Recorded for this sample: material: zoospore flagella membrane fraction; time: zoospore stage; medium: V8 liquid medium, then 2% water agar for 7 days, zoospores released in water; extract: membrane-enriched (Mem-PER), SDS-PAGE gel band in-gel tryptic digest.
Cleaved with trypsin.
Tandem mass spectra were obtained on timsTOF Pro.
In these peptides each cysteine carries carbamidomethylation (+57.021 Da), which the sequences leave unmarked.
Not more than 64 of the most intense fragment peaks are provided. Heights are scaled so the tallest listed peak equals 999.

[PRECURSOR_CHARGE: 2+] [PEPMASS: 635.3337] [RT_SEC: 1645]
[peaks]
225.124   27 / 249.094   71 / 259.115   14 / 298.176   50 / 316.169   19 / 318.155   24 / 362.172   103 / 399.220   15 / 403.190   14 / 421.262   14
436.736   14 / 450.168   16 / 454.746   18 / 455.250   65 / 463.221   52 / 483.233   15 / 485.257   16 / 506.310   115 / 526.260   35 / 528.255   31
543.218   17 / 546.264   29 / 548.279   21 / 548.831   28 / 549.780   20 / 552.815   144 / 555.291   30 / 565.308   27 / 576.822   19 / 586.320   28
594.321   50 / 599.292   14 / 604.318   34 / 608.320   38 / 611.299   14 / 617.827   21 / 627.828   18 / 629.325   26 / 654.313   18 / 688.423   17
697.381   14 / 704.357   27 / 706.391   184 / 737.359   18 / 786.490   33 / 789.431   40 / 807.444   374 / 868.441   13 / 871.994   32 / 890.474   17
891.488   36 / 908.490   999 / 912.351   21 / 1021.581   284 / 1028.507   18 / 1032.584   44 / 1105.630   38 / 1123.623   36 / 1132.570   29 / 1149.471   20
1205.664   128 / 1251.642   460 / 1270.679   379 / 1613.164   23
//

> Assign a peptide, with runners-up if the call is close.
M[Oxidation]TITTAQ[Deamidated]FALR, probability 0.98

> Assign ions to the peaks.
{"249.094": "b2", "298.176": "b3-CH4SO", "362.172": "b3", "454.746": "y8 2+", "463.221": "b4", "506.310": "y4", "546.264": "b5-H2O", "552.815": "y10-H2O 2+", "706.391": "y6", "789.431": "y7-H2O", "807.444": "y7", "890.474": "y8-H2O", "908.490": "y8", "1021.581": "y9"}

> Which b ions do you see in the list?
b2, b3 and b4.

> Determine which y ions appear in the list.
y4, y6, y7, y8 and y9.

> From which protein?
MARVEL domain-containing protein (L915_10788, W2GPH2), residues 80 to 90 (other genes whose proteins hold it: 4).

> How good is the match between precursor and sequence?
By calculation the m/z is 635.3290, which means an error of +7.4 ppm.